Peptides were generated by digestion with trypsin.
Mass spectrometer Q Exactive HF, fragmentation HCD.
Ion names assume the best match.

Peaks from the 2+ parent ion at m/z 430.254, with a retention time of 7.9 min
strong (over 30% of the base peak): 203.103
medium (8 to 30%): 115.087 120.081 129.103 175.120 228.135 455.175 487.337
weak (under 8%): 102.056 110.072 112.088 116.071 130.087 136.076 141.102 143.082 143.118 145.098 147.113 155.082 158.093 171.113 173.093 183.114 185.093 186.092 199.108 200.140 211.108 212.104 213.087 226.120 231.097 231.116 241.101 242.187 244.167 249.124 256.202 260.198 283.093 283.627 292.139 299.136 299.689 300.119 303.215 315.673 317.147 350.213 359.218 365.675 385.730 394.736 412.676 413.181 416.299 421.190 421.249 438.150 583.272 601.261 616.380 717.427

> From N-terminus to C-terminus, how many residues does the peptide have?
Length: 8 residues.

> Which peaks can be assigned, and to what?
175.120 → y1 +R
303.215 → y2 +K
416.299 → y3 +L
487.337 → y4 +A
616.380 → y5 +E
717.427 → y6 +T
359.218 → y6 2+
394.736 → y7 2+ +A
143.082 → b2 +AA
158.093 → y1-NH3
299.689 → y5-H2O 2+
350.213 → y6-H2O 2+
385.730 → y7-H2O 2+
226.120 → b3-H2O
115.087 → a2
421.249 → prec-H2O 2+
102.056 → E immonium
112.088 → R-NH3 immonium

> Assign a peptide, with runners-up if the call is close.
AATEALKR, confident, 99%

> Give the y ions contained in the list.
y1, y2, y3, y4, y5, y6 and y7.

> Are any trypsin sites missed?
The peptide has 1, after K7.

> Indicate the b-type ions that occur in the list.
b2.

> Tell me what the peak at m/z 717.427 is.
m/z: 717.427 | Ion: y6 | Description: the last 6 residues (TEALKR), charge 1+